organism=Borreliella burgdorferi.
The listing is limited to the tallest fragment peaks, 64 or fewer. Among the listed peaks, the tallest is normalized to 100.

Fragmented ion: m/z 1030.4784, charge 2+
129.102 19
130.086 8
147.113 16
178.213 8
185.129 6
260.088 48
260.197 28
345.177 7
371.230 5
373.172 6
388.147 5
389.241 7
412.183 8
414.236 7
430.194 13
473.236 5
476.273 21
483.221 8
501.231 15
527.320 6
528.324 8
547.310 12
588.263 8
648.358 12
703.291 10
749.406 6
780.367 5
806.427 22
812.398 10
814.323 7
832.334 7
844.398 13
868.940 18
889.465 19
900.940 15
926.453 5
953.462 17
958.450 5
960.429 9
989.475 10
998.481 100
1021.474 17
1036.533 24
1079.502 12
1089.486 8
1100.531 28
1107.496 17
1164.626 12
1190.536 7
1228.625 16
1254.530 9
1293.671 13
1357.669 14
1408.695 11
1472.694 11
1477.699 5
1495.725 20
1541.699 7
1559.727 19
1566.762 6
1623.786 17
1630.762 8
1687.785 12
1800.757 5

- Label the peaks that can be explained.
  147.11 → y1 +K
260.20 → y2 +L
389.24 → y3 +E
476.27 → y4 +S
547.31 → y5 +A
648.36 → y6 +T
749.41 → y7 +T
806.43 → y8 +G
953.46 → y9 +M(+15.99)
1100.53 → y10 +F
1228.63 → y11 +K
1357.67 → y12 +E
1472.69 → y13 +D
1559.73 → y14 +S
780.37 → y14++
1630.76 → y15 +A
1687.79 → y16 +G
844.40 → y16++
900.94 → y17++ +L
958.45 → y18++ +D
260.09 → b3 +SGD
373.17 → b4 +L
430.19 → b5 +G
501.23 → b6 +A
588.26 → b7 +S
703.29 → b8 +D
832.33 → b9 +E
960.43 → b10 +K
1107.50 → b11 +F
1254.53 → b12 +M(+15.99)
1800.76 → b18
129.10 → y1-H2O
130.09 → y1-NH3
371.23 → y3-H2O
889.47 → y9-CH4SO
1036.53 → y10-CH4SO
1164.63 → y11-CH4SO
1293.67 → y12-CH4SO
1408.70 → y13-CH4SO
1495.73 → y14-CH4SO
1566.76 → y15-CH4SO
1623.79 → y16-CH4SO
812.40 → y16-CH4SO++
868.94 → y17-CH4SO++
926.45 → y18-CH4SO++
412.18 → b5-H2O
483.22 → b6-H2O
814.32 → b9-H2O
1089.49 → b11-H2O
1190.54 → b12-CH4SO
345.18 → a4
473.24 → a6
1079.50 → a11
998.48 → precursor-CH4SO++
1021.47 → precursor-H2O++

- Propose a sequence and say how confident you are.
  SGDLGASDEKFM(+15.99)GTTASELK (0.99)

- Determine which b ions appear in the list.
  b3, b4, b5, b6, b7, b8, b9, b10, b11, b12 and b18.

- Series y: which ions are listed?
  y1, y2, y3, y4, y5, y6, y7, y8, y9, y10, y11, y12, y13, y14, y15, y16, y17 and y18.